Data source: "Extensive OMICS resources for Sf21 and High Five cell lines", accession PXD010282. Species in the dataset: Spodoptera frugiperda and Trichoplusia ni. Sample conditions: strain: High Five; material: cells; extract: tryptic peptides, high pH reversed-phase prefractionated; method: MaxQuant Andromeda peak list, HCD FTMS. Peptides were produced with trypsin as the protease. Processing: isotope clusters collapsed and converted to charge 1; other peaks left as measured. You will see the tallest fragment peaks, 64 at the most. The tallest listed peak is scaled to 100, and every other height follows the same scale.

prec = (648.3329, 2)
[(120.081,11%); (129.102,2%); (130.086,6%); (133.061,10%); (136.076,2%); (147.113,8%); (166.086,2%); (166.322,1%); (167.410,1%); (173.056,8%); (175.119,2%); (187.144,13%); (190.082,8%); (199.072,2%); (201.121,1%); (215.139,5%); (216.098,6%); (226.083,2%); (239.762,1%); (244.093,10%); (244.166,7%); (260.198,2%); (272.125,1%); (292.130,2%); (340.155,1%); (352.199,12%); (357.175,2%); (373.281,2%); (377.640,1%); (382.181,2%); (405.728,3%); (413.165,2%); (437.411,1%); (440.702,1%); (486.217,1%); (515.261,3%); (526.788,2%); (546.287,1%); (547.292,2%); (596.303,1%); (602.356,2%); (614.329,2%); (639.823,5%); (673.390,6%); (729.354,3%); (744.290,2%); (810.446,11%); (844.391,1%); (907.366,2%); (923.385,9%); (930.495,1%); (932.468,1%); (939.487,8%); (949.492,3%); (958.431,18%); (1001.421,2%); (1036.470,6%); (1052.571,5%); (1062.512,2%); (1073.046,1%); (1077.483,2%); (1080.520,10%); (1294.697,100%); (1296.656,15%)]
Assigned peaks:
ion	m/z
y1-H2O	129.102
y1-NH3	130.086
y1	147.113
a2	216.098
b2-H2O	226.083
b2	244.093
y2	260.198
b3	357.175
y3	373.281
y7^2+	405.728
b4	486.217
y9^2+	526.788
y5	602.356
prec-NH3^2+	639.823
y6	673.390
y7	810.446
b8	923.385
y8	939.487
b9	1036.470
y9	1052.571
First choice: NELEHANDLLK
Confidence in the match: 99%
Matched intensity: 27%
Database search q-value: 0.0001
Residues whose order the peaks leave open: N1-E2, N7-D8